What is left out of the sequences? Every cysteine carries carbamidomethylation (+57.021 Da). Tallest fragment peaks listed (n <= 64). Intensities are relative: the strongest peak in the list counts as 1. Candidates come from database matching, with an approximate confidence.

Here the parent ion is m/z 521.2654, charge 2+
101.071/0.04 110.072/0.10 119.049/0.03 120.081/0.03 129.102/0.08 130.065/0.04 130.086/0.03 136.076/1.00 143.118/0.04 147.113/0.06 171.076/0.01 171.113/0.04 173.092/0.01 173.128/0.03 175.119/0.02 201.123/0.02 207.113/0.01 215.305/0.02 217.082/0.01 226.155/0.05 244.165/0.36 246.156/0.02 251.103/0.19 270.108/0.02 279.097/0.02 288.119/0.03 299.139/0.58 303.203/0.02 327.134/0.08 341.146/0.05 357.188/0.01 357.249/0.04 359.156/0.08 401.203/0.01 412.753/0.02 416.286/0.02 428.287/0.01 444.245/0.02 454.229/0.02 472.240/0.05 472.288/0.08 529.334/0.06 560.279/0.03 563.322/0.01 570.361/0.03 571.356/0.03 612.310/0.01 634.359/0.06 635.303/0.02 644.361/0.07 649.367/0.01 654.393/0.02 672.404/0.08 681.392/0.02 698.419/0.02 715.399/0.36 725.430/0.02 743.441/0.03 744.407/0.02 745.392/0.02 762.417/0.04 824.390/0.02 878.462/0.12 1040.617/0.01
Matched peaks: 147.113 [y1+], 244.165 [y2+], 357.249 [y3+], 428.287 [y4+], 529.334 [y5+], 644.361 [y6+], 715.399 [y7+], 878.462 [y8+], 327.134 [b2+], 129.102 [y1-H2O+], 130.086 [y1-NH3+], 226.155 [y2-H2O+], 299.139 [a2+], 173.092 [internal TA], 217.082 [internal DT], 270.108 [internal ADT-H2O], 288.119 [internal ADT], 359.156 [internal ADTA], 401.203 [internal DTAL], 136.076 [Imm-Y]
Candidates, best first:
1. YYADTALPK - 99%
Modified residues: none; Mass error: -1.5 ppm; Explained intensity: 68%; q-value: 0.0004; Order taken from the database: none

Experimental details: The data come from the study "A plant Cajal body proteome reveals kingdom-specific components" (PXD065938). Taxon: Nicotiana benthamiana. Conditions of this sample: material: leaf; extract: streptavidin-enriched biotinylated proteins; treatment: biotin labelling; method: Q Exactive HF, top7; pooled peak list. Protein cleavage by trypsin. Charge deconvolution was applied to those fragments whose charge was readable.